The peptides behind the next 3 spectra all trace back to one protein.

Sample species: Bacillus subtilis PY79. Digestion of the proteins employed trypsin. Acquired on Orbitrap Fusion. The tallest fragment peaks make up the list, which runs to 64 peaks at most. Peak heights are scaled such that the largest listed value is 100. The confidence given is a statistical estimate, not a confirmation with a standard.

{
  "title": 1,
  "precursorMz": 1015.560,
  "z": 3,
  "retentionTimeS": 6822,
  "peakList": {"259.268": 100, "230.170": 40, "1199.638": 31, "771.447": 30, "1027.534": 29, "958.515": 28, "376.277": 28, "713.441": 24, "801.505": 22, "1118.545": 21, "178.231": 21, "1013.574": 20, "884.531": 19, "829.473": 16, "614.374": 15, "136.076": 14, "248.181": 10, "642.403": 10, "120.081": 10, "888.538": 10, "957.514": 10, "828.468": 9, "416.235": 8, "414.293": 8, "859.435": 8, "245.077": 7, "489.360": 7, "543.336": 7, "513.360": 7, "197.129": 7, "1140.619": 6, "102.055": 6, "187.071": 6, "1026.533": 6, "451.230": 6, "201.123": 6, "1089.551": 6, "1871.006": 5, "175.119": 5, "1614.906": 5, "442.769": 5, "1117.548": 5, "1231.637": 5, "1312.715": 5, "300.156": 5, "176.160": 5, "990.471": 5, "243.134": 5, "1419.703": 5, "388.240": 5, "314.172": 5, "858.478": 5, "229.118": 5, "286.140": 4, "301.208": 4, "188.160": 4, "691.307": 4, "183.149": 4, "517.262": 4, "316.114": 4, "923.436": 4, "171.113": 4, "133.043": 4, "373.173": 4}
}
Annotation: 376.277 -> y(1) +K[+229.1629], 489.360 -> y(2) +L, 801.505 -> y(5) +PSQ, 888.538 -> y(6) +S, 301.208 -> b(1) +[+229.1629]-A, 414.293 -> b(2) +L, 513.360 -> b(3) +V, 642.403 -> b(4) +E, 771.447 -> b(5) +E, 884.531 -> b(6) +L, 1013.574 -> b(7) +E, 1199.638 -> b(9) +AD, 1312.715 -> b(10) +L, 858.478 -> y(13)-NH3(2+), 300.156 -> int(ADL), 314.172 -> int(LEA), 316.114 -> int(EAD), 102.055 -> imm E, 120.081 -> imm F, 230.170 -> whole tag
Sequence: [+229.1629]-ALVEELEADLLIFNDELSPSQLK[+229.1629]
Probability correct: 90%

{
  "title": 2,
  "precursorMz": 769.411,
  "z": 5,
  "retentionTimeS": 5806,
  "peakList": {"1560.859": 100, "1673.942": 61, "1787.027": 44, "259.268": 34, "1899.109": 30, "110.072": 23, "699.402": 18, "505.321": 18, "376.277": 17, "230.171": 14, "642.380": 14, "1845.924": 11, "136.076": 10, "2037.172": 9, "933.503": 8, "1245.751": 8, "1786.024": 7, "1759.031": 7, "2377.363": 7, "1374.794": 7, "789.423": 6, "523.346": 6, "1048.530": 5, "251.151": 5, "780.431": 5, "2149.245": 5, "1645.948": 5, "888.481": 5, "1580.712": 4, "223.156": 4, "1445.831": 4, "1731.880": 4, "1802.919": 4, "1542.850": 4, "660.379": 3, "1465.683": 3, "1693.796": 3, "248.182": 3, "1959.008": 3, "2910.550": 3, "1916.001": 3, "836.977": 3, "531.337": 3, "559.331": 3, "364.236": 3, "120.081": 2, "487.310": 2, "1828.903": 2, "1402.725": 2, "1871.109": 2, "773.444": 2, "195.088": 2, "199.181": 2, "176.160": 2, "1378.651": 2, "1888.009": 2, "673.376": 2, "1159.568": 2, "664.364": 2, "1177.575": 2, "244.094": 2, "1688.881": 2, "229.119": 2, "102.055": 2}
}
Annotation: 376.277 -> y(1) +K[+229.1629], 505.321 -> y(2) +E, 642.380 -> y(3) +H, 699.402 -> y(4) +G, 933.503 -> y(6) +YA, 1048.530 -> y(7) +D, 1177.575 -> y(8) +E, 1378.651 -> y(10) +SN, 1465.683 -> y(11) +S, 1580.712 -> y(12) +D, 1693.796 -> y(13) +I, 531.337 -> b(3) +[+229.1629]-STL, 660.379 -> b(4) +E, 789.423 -> b(5) +E, 1245.751 -> b(7) +VK[+229.1629], 1374.794 -> b(8) +E, 1445.831 -> b(9) +A, 1560.859 -> b(10) +D, 1673.942 -> b(11) +L, 1787.027 -> b(12) +I, 2037.172 -> b(14) +LH, 2910.550 -> b(22), 487.310 -> y(2)-H2O, 1159.568 -> y(8)-H2O, 1542.850 -> b(10)-H2O, 1645.948 -> a(11), 1759.031 -> a(12), 195.088 -> int(GH), 223.156 -> int(LH-CO), 229.119 -> int(EV), 244.094 -> int(NE), 251.151 -> int(LH), 364.236 -> int(ILH), 673.376 -> int(K[+229.1629]EAD), 102.055 -> imm E, 110.072 -> imm H, 136.076 -> imm Y, 230.171 -> whole tag
Sequence: [+229.1629]-STLEEVK[+229.1629]EADLILHLIDSSNEDYAGHEK[+229.1629]
Probability correct: 99%

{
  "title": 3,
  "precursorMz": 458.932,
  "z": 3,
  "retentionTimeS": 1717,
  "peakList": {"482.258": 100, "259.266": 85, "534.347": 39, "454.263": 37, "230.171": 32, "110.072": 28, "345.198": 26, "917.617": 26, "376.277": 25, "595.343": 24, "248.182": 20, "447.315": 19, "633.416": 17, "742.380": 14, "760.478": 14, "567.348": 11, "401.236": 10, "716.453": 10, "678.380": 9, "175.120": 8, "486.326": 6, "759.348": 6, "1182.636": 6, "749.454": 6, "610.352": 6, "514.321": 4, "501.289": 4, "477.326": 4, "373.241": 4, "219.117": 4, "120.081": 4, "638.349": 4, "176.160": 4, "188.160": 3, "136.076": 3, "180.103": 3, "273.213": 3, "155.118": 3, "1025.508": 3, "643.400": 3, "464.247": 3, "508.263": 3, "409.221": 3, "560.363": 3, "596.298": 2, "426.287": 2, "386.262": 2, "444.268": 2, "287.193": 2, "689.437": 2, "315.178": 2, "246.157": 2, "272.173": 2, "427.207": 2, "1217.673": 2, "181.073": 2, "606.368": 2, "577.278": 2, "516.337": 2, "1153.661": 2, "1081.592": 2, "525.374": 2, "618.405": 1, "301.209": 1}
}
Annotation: 376.277 -> y(1) +K[+229.1629], 447.315 -> y(2) +A, 534.347 -> y(3) +S, 633.416 -> y(4) +V, 345.198 -> b(1) +[+229.1629]-D, 482.258 -> b(2) +H, 595.343 -> b(3) +I, 742.380 -> b(4) +M[+15.9949], 516.337 -> y(3)-H2O, 716.453 -> y(5)-CH4SO, 464.247 -> b(2)-H2O, 678.380 -> b(4)-CH4SO, 454.263 -> a(2), 567.348 -> a(3), 110.072 -> imm H, 230.171 -> whole tag
Sequence: [+229.1629]-DHIM[+15.9949]VSAK[+229.1629]
Probability correct: 99%

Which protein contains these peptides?
GTPase HflX (hflX, P94478).

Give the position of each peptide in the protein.
ALVEELEADLLIFNDELSPSQLK (71-93), STLEEVKEADLILHLIDSSNEDYAGHEK (272-299), DHIMVSAK (336-343).

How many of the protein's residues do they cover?
59 of 420 residues; coverage 14%.